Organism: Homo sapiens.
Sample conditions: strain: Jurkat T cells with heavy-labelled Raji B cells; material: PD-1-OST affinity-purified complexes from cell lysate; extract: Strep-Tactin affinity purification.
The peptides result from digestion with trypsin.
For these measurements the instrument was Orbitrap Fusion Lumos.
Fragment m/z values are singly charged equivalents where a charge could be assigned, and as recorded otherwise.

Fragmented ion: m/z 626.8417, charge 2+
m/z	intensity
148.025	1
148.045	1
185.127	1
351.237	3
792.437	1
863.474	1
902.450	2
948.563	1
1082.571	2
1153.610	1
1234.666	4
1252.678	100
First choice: VASSTLLDDR[Label:13C(6)15N(4)]R[Label:13C(6)15N(4)] (0.85); alternatively other (0.15)
PTMs: a heavy SILAC label on R10 and a heavy SILAC label on R11
Elemental formula: C38[13C]12H89N9[15N]8O19
Mass error: +0.2 ppm
Share of listed intensity explained: 92%
Bond coverage: 4 of 10
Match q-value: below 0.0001
Protein: General vesicular transport factor p115 (USO1, O60763)
Residues: 30-40
Organism: Homo sapiens
Neutral mass: 1251.669 Da
Order not shown by the fragments: S3-D9
Labelled peaks: 185.127 is y(1); 351.237 is y(2); 902.450 is b(9); 1082.571 is y(9); 1153.610 is y(10); 1252.678 is precursor